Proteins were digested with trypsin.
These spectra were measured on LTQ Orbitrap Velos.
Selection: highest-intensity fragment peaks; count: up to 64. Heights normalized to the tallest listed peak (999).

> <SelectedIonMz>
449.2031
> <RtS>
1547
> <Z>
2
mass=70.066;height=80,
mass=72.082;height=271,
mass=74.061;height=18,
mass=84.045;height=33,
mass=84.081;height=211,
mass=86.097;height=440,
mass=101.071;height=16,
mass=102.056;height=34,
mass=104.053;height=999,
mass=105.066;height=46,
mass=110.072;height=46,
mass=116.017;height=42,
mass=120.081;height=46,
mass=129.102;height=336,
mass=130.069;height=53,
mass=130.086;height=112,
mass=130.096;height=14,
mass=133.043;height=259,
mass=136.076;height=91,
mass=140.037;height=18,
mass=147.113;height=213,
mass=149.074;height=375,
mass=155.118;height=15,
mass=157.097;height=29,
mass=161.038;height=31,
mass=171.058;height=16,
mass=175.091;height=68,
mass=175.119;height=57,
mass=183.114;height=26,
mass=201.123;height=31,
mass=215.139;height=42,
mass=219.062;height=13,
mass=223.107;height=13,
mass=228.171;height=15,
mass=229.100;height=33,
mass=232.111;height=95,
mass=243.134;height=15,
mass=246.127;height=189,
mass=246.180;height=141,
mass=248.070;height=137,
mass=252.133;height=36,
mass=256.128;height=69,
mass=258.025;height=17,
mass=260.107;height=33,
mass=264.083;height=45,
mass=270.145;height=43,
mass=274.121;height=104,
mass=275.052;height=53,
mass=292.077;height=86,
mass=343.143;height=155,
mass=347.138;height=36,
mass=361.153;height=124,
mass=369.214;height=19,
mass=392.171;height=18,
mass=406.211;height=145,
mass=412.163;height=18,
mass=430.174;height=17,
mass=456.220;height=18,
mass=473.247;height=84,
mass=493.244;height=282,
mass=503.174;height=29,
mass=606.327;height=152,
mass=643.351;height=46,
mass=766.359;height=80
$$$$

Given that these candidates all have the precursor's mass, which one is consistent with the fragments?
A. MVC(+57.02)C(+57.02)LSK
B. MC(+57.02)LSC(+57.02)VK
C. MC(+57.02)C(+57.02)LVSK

The answer is MC(+57.02)LSC(+57.02)VK, option B. Per candidate, the matched b and y ions number 2 for A, 7 for B and 4 for C.

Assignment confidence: very high
Peaks accounted for: imm(V) 72.08 | imm(K-NH3) 84.08 | imm(L/I) 86.10 | imm(M) 104.05 | y1-H2O 129.10 | y1-NH3 130.09 | imm(C(cam)) 133.04 | y1 147.11 | int LS-H2O 183.11 | int LS 201.12 | y2-H2O 228.17 | int C(+57.02)V-CO 232.11 | int C(+57.02)L-CO 246.13 | y2 246.18 | int SC(+57.02) 248.07 | int C(+57.02)V 260.11 | a2 264.08 | int C(+57.02)L 274.12 | b2 292.08 | int C(+57.02)LS-H2O 343.14 | int SC(+57.02)V 347.14 | int C(+57.02)LS 361.15 | y3 406.21 | y4 493.24 | y5 606.33 | y6 766.36